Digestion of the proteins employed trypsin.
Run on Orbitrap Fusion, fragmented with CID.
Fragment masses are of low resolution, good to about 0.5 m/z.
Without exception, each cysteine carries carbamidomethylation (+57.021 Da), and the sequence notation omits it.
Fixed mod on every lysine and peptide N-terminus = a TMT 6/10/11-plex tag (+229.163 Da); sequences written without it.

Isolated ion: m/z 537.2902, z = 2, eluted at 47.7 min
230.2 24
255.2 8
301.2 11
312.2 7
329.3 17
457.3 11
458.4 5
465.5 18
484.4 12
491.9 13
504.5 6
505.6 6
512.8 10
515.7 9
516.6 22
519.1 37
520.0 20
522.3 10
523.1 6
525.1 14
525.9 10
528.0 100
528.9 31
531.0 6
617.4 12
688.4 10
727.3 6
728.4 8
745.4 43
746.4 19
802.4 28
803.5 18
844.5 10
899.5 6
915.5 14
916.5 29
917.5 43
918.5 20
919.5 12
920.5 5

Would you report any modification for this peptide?
Negative.

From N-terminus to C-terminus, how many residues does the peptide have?
Residue count: 8.

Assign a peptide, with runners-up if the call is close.
1. VQCAGGPR (99%)

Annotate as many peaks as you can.
528.0 = precursor-18^2+ | 745.4 = y7 | 802.4 = b6 | 746.4 = y7 isotope | 803.5 = b6 isotope | 329.3 = y3 or b1 | 617.4 = b3 or y6 | 457.3 = y5 or b2 | 301.2 = a1 | 688.4 = b4 | 255.2 = y2-17 | 312.2 = y3-17 | 899.5 = b7

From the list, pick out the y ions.
y7.

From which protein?
Serine/threonine-protein phosphatase 6 regulatory subunit 1 (PPP6R1, Q9UPN7), residues 453 to 460.

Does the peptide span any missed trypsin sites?
None were missed.

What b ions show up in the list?
b4, b6 and b7.